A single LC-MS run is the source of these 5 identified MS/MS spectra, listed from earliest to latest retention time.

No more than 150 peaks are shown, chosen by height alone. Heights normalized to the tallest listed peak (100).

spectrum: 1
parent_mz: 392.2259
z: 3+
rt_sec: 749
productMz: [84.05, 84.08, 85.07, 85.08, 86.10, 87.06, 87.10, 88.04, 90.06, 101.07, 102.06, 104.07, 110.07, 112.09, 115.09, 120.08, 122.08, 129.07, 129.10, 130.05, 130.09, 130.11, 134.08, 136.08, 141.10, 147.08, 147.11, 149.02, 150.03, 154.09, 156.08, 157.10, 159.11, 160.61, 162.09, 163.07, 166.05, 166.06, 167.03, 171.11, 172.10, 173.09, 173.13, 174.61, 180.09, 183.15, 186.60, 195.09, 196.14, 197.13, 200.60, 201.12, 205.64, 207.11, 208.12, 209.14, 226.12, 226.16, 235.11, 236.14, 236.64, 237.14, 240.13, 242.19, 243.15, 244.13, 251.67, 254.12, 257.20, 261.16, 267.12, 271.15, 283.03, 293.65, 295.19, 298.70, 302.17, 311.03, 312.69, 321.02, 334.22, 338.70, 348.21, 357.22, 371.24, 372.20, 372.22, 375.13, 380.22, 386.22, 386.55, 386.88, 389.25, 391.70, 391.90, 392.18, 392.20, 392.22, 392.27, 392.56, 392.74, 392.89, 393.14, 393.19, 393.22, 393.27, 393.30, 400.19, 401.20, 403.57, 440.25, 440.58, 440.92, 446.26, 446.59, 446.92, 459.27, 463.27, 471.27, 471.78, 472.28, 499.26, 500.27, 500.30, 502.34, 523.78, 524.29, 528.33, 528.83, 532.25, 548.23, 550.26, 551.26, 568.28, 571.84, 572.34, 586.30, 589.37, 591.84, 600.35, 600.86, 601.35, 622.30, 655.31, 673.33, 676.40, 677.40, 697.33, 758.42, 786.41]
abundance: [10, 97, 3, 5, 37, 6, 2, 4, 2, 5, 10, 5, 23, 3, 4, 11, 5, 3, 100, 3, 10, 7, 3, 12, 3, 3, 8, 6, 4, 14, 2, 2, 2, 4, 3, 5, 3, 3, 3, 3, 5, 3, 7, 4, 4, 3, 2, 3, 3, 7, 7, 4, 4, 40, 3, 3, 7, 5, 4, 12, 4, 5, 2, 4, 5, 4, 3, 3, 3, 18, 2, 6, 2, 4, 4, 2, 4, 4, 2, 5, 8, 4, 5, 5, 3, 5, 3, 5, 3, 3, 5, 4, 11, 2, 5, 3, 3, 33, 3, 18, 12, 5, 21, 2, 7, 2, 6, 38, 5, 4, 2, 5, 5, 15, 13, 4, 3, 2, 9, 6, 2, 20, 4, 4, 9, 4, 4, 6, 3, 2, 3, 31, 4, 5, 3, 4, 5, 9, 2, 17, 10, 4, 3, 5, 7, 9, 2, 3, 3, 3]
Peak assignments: [(147.11, "y1"), (261.16, "y2"), (389.25, "y3"), (502.34, "y4"), (251.67, "y4^2"), (589.37, "y5"), (295.19, "y5^2"), (676.40, "y6"), (338.70, "y6^2"), (271.15, "b2"), (400.19, "b3"), (200.60, "b3^2"), (499.26, "b4"), (586.30, "b5"), (293.65, "b5^2"), (673.33, "b6"), (786.41, "b7"), (129.10, "y1-18"), (130.09, "y1-17"), (243.15, "y2-18"), (244.13, "y2-17"), (371.24, "y3-18"), (372.22, "y3-17"), (572.34, "y5-17"), (254.12, "b2-17"), (568.28, "b5-18"), (655.31, "b6-18"), (87.06, "a1"), (372.20, "a3"), (471.27, "a4"), (758.42, "a7"), (386.22, "precursor-18^3"), (386.55, "precursor-17^3"), (392.22, "precursor^3"), (84.05, "imm. E-18"), (84.08, "imm. K-17"), (86.10, "imm. L/I"), (102.06, "imm. E"), (112.09, "imm. R-17"), (85.08, "imm. K-17 iso1"), (87.10, "imm. L/I iso1"), (130.11, "y1-18 iso1"), (386.88, "precursor-17^3 iso1"), (392.56, "precursor^3 iso1"), (392.89, "precursor^3 iso2"), (401.20, "b3 iso1"), (500.27, "b4 iso1"), (677.40, "y6 iso1")]
Candidate sequences:
#1 NREVSSLKNK [almost certain, 99%]
PTMs: none | Mass error: +7.9 ppm

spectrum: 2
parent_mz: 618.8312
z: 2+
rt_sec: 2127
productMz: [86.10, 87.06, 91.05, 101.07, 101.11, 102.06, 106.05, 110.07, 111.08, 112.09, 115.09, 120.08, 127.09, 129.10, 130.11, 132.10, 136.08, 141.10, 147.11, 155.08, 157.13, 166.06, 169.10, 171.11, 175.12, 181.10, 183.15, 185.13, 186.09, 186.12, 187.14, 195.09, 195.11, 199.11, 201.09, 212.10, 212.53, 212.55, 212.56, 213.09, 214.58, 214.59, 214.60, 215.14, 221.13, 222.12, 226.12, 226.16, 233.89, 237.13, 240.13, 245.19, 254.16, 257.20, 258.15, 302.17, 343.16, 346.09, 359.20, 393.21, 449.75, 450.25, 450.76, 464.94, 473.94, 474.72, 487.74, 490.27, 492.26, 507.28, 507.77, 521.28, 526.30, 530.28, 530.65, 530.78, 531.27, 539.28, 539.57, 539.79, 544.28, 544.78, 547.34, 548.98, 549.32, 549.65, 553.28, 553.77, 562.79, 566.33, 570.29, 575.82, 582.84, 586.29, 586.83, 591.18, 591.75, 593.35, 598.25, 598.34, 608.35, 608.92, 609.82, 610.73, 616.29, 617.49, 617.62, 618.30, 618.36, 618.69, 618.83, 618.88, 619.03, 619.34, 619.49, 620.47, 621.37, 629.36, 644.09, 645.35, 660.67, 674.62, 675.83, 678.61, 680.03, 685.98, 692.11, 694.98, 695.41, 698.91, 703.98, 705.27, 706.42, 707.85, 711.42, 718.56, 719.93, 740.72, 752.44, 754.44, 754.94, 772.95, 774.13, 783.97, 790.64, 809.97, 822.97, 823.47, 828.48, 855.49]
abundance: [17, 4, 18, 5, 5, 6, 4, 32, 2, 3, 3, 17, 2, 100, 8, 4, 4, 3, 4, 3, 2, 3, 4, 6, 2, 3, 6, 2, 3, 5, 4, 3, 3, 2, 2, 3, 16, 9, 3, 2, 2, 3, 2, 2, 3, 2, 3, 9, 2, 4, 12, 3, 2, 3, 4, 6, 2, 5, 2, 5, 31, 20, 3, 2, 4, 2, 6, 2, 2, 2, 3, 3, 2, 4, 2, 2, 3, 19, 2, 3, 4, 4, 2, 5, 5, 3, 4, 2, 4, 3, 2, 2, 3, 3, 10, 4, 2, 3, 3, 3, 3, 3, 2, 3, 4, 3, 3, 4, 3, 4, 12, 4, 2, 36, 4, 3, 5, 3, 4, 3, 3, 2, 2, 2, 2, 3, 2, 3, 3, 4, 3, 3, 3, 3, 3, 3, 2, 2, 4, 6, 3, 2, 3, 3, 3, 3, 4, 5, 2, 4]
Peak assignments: [(132.10, "y1"), (245.19, "y2"), (621.37, "y5"), (490.27, "y8^2"), (258.15, "b2"), (359.20, "b3"), (616.29, "b5"), (553.28, "b9^2"), (240.13, "b2-18"), (487.74, "b8-18^2"), (544.28, "b9-18^2"), (544.78, "b9-17^2"), (101.11, "a1"), (586.83, "precursor-64^2"), (609.82, "precursor-18^2"), (618.83, "precursor^2"), (86.10, "imm. L/I"), (101.07, "imm. Q"), (102.06, "imm. E")]
Candidate sequences:
#1 KETQEKM[+15.9949]TIL [highly likely, 90%]
PTMs: oxidation on M7 | Mass error: +3.8 ppm

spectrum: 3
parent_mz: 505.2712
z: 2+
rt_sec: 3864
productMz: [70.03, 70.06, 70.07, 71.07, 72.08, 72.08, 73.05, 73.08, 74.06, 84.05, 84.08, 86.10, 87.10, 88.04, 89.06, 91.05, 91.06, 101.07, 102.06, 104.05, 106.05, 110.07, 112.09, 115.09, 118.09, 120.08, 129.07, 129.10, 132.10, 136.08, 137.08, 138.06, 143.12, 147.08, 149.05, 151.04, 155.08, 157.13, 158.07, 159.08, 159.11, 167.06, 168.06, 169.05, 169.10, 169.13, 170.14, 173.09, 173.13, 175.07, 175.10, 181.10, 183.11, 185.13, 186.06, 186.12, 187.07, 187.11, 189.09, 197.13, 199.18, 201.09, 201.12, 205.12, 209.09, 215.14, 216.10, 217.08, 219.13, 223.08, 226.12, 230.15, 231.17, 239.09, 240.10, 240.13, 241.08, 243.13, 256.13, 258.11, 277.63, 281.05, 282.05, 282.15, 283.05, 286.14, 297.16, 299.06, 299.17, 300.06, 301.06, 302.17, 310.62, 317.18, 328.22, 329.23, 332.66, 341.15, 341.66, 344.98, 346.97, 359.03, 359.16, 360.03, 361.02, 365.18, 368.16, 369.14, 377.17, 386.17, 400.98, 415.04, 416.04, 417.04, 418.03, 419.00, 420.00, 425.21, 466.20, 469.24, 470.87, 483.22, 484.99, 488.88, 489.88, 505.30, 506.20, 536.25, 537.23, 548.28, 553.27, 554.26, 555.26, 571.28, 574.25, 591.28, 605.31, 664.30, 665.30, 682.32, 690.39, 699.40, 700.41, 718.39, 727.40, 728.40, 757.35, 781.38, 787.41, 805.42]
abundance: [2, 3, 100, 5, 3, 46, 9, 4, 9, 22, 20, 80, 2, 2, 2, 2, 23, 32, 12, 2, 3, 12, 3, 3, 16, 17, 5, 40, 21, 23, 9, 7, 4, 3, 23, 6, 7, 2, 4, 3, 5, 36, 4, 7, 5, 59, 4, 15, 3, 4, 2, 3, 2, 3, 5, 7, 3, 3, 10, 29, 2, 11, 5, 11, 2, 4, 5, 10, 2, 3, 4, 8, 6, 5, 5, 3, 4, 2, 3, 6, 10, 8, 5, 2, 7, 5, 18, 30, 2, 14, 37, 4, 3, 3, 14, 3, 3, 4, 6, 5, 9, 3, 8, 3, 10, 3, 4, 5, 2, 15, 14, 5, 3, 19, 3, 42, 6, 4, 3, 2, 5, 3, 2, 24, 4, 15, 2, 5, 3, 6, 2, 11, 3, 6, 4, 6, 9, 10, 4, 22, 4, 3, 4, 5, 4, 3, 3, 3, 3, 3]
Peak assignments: [(132.10, "y1"), (231.17, "y2"), (328.22, "y3"), (258.11, "b2"), (386.17, "b3"), (483.22, "b4"), (554.26, "b5"), (682.32, "b6"), (241.08, "b2-17"), (368.16, "b3-18"), (369.14, "b3-17"), (466.20, "b4-17"), (536.25, "b5-18"), (537.23, "b5-17"), (664.30, "b6-18"), (101.07, "a1"), (297.16, "internal QPA"), (425.21, "internal QPAQ"), (70.07, "imm. P"), (72.08, "imm. V"), (84.05, "imm. E-18"), (86.10, "imm. L/I"), (102.06, "imm. E"), (71.07, "imm. P iso1"), (73.08, "imm. V iso1"), (87.10, "imm. L/I iso1"), (329.23, "y3 iso1"), (555.26, "b5 iso1")]
Candidate sequences:
#1 QEQPAQPVL [almost certain, 99%]
PTMs: none | Mass error: +3.8 ppm

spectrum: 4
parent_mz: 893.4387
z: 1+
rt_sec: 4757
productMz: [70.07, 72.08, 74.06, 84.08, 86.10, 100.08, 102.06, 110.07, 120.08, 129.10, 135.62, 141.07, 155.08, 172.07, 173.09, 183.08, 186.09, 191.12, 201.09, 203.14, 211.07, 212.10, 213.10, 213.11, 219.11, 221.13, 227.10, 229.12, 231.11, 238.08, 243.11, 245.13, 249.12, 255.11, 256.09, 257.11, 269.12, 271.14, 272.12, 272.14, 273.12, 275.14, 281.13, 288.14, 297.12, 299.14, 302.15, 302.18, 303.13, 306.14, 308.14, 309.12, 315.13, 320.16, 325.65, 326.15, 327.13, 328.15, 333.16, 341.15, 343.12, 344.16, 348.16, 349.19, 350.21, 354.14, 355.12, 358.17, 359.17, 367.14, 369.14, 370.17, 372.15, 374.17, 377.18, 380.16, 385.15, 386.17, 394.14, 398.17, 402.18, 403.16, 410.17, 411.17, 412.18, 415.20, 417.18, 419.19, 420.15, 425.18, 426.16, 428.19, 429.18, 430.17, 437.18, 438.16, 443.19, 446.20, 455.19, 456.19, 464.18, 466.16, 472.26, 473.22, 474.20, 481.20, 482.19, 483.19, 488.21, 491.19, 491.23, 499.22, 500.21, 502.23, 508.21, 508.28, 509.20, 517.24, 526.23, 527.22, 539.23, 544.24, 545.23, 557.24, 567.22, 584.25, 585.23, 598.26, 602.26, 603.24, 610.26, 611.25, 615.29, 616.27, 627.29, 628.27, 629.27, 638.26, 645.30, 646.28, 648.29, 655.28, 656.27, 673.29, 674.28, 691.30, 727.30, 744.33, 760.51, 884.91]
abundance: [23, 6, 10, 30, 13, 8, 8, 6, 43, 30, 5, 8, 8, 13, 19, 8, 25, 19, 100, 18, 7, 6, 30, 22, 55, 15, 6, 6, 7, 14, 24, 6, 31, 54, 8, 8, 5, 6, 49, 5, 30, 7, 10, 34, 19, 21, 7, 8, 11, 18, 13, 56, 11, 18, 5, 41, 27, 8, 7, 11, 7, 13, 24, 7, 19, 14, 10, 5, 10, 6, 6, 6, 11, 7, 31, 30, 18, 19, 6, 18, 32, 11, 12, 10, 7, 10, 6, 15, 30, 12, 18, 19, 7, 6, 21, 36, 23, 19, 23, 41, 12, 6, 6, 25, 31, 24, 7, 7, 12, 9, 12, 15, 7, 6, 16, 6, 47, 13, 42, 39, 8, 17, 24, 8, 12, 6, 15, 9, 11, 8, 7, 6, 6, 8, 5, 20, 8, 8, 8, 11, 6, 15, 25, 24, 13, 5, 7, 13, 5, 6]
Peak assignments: [(203.14, "y2"), (350.21, "y3"), (508.28, "y5"), (201.09, "b2"), (272.12, "b3"), (386.17, "b4"), (443.19, "b5"), (691.30, "b7"), (369.14, "b4-17"), (425.18, "b5-18"), (426.16, "b5-17"), (526.23, "b6-18"), (673.29, "b7-18"), (674.28, "b7-17"), (744.33, "b8-18"), (173.09, "a2"), (358.17, "a4"), (415.20, "a5"), (243.11, "internal ANG"), (255.11, "internal NGT-18"), (273.12, "internal NGT"), (288.14, "internal GTF-18"), (297.12, "internal EAN-18"), (302.15, "internal TFA-18"), (306.14, "internal GTF"), (315.13, "internal EAN"), (320.16, "internal TFA"), (344.16, "internal ANGT"), (372.15, "internal EANG"), (377.18, "internal GTFA"), (74.06, "imm. T"), (86.10, "imm. L/I"), (102.06, "imm. E"), (120.08, "imm. F")]
Candidate sequences:
#1 AEANGTFAL [almost certain, 99%]
PTMs: none | Mass error: +2.7 ppm

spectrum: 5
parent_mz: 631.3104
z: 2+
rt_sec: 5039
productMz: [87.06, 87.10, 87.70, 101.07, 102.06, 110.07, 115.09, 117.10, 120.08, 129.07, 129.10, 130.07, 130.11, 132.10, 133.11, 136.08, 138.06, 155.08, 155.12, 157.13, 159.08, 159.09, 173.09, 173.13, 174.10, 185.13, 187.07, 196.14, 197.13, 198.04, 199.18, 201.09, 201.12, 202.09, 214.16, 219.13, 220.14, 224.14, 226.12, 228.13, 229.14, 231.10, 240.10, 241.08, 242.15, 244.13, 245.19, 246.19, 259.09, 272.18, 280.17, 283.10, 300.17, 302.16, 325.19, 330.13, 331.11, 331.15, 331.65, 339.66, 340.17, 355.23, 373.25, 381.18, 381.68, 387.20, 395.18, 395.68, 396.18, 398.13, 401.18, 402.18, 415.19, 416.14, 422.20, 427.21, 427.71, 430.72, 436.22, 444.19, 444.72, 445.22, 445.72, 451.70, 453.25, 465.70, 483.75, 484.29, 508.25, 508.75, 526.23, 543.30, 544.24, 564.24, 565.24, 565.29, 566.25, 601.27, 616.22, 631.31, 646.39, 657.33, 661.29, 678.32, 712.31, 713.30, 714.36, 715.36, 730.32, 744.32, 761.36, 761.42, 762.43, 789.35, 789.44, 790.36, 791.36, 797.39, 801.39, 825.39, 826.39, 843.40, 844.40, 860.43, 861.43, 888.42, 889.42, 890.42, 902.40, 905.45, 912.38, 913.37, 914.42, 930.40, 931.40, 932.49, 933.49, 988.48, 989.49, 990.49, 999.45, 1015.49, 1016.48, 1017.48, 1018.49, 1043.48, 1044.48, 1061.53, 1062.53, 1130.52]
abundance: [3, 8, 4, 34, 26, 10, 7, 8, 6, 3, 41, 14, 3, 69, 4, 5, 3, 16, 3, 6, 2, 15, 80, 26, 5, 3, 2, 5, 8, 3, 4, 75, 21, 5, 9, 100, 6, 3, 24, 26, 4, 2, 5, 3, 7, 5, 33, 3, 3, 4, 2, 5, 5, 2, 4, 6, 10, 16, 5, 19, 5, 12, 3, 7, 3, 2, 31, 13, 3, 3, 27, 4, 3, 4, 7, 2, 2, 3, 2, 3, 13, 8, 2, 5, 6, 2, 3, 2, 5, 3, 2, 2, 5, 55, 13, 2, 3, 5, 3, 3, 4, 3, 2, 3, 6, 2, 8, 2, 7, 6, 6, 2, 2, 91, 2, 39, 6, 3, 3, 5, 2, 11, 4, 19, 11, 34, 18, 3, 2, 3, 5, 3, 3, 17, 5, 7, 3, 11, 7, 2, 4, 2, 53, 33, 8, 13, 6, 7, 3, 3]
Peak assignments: [(132.10, "y1"), (219.13, "y2"), (646.39, "y5"), (761.42, "y6"), (932.49, "y8"), (1061.53, "y9"), (201.09, "b2"), (330.13, "b3"), (616.22, "b6"), (744.32, "b7"), (930.40, "b8"), (465.70, "b8^2"), (1043.48, "b9"), (1130.52, "b10"), (201.12, "y2-18"), (912.38, "b8-18"), (173.09, "a2"), (902.40, "a8"), (1015.49, "a9"), (631.31, "precursor^2"), (387.20, "internal WLS"), (415.19, "internal GNDK"), (416.14, "internal EGND"), (543.30, "internal DKWL"), (87.06, "imm. N"), (102.06, "imm. E"), (159.09, "imm. W"), (133.11, "y1 iso1"), (174.10, "a2 iso1"), (202.09, "b2 iso1"), (220.14, "y2 iso1"), (931.40, "b8 iso1"), (933.49, "y8 iso1"), (1044.48, "b9 iso1"), (1062.53, "y9 iso1")]
Candidate sequences:
#1 AEEGNDKWLSL [almost certain, 99%]
PTMs: none | Mass error: +6.0 ppm
Another precursor seems to contribute: REDYPQVQIL/2 at m/z 630.84, with y2 245.19, y3 373.25, b3 401.18, b4 564.24, b5 661.29, b6 789.35, b7 888.42, b8 1016.48

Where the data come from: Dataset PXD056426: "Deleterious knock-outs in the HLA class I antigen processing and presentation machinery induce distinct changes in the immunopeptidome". The sample derives from Homo sapiens. A protease was not used on the sample before the peptides were measured. The spectra come from Q Exactive HF, and fragmentation was by HCD.